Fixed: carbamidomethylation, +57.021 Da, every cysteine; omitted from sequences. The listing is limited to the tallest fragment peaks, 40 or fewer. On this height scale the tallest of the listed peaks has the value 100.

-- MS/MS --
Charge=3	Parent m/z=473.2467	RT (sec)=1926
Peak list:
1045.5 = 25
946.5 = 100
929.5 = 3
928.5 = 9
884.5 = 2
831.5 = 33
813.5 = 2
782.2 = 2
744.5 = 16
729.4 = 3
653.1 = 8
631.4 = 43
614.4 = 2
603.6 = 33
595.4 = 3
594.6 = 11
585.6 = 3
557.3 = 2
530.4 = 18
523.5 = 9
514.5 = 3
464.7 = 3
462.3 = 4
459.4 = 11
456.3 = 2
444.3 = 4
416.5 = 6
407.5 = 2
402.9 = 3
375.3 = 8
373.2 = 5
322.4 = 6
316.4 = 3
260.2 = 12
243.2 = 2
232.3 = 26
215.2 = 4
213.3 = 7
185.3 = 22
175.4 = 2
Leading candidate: IVCVDSLTAHFR, very high, 99%
Modifications: only the fixed ones
Monoisotopic mass: 1416.7184 Da
Backbone bonds with an ion: 11 of 11
Neutral mass: 1416.718 Da
Order taken from the database: none
Matched peaks: y1 at 175.4 | a2 at 185.3 | b2 at 213.3 | y2 at 322.4 | b3 at 373.2 | y7²⁺ at 416.5 | y3 at 459.4 | y9-H2O²⁺ at 514.5 | y9²⁺ at 523.5 | y4 at 530.4 | y10-H2O²⁺ at 594.6 | y10²⁺ at 603.6 | y5-NH3 at 614.4 | y5 at 631.4 | y11²⁺ at 653.1 | y6 at 744.5 | y7-H2O at 813.5 | y7 at 831.5 | y8-H2O at 928.5 | y8-H2O+i at 929.5 | y8 at 946.5 | y9 at 1045.5

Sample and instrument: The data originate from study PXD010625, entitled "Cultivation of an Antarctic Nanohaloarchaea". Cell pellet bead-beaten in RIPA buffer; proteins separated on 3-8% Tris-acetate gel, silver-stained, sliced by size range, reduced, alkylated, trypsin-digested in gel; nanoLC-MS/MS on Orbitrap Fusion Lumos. Recorded for this sample: run type: fraction series; organism: Candidatus Nanohaloarchaeum antarcticus with Halorubrum lacusprofundi (enrichment co-culture); material: cells (whole cell protein extract); extract: SDS-PAGE gel slice, in-gel trypsin digest; fraction: gel slice below 52 kDa. The digesting enzyme was trypsin. The spectra were recorded on Orbitrap Fusion Lumos. MS2 resolution: low (0.5 m/z tolerance).